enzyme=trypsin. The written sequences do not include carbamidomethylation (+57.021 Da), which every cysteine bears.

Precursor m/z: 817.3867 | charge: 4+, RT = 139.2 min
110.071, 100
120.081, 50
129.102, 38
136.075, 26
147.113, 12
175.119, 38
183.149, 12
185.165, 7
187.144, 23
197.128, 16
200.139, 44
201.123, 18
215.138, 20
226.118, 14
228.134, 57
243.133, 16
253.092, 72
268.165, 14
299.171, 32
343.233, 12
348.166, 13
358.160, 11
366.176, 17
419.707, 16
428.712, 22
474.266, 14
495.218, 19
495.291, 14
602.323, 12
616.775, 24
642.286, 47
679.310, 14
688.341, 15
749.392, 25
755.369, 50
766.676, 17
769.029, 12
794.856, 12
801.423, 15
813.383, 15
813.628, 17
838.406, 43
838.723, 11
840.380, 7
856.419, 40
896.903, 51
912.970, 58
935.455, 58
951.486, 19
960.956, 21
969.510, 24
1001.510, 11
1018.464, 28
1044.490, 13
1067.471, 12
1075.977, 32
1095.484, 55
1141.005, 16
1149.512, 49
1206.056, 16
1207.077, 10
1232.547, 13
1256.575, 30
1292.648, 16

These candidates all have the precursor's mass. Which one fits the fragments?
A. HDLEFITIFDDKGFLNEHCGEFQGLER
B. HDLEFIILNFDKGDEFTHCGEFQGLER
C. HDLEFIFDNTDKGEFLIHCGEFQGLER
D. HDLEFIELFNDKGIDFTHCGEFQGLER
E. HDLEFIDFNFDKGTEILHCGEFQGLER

A, sequence HDLEFITIFDDKGFLNEHCGEFQGLER.

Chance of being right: 99%
Identified fragments: 110.071: Imm-H, 253.092: b2, 935.455: y8, 228.134: internal LN, 1095.484: y9, 896.903: y15++, 755.369: b6, 120.081: Imm-F, 1149.512: y19++, 642.286: b5, 200.139: internal LN-CO, 838.406: b7-H2O, 856.419: b7, 175.119: y1, 1075.977: y18++, 299.171: internal QGL, 1256.575: y21++, 1018.464: y17++, 749.392: y6, 616.775: y10++, 187.144: internal IT-CO, 428.712: b7++, 960.956: y16++, 215.138: internal IT, 951.486: b8-H2O, 495.218: b4, 366.176: b3, 766.676: y19+++, 419.707: b7-H2O++, 1141.005: y19-NH3++, 1206.056: y20++, 243.133: internal LE, 197.128: internal IT-H2O, 679.310: y17+++, 474.266: y4, 348.166: b3-H2O, 1232.547: y10, 1067.471: y18-NH3++, 602.323: y5, 794.856: y13++, 358.160: internal DLE